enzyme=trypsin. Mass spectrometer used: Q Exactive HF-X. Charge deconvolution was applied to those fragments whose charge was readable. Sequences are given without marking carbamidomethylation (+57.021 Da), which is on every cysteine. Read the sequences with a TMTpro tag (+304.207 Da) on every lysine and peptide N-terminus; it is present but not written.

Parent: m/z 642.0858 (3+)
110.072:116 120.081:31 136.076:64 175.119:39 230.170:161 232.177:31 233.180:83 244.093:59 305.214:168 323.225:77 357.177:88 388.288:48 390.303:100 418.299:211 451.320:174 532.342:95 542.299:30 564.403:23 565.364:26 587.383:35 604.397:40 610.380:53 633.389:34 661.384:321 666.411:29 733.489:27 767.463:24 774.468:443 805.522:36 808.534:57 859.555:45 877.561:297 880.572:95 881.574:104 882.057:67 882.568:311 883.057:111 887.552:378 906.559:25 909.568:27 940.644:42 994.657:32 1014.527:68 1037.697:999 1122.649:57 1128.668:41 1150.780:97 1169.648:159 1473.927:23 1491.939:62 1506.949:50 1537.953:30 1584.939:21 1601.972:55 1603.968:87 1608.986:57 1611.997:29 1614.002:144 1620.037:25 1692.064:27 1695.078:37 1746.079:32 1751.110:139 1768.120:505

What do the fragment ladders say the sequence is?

Neutral precursor mass: 1923.236 Da, from m/z 642.0858 at charge 3+.

The y ions, taken from the C-terminus, build up from water plus a proton (19.018):
y1 451.320: +432.302 = K(+304.21)
y3 940.644: +489.324 = a gap (could be G + K(+304.21), in either order)
y4 1037.697: +97.053 = P
y5 1150.780: +113.083 = L/I
y 1506.949: +356.169 = an unread stretch
Remainder from the last y ion to MH+: 417.29 = L/I with the terminal +304.21

b ions: N-terminus first, starting mass one proton (1.007):
b1 418.299: +417.292 = L/I with the terminal +304.21
b2 532.342: +114.043 = N
b3 661.384: +129.042 = E
b4 774.468: +113.084 = L/I
b5 887.552: +113.084 = L/I
b 1473.927: +586.375 = an unread stretch
From the end of the b ladder to the whole peptide (MH+, less water): 432.31 = K(+304.21)

So far the sequence reads LNELLP{489.324}K, with masses in place of the unread parts. Each L may be isoleucine.

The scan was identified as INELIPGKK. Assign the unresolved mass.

GK(+304.21) accounts for the 489.324 gap (calc. 489.324).
Its calculated mass is 1923.234 Da, and the precursor gives 1923.236.

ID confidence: firm
Labelled peaks:
* 244.09 = NE internal
* 305.21 = whole tag
* 357.18 = NEL internal
* 390.30 = a1
* 418.30 = b1
* 451.32 = y1
* 532.34 = b2
* 587.38 = PGK internal
* 633.39 = a3
* 661.38 = b3
* 774.47 = b4
* 859.56 = a5
* 887.55 = b5
* 940.64 = y3
* 1037.70 = y4
* 1150.78 = y5
* 1473.93 = b8
* 1506.95 = y8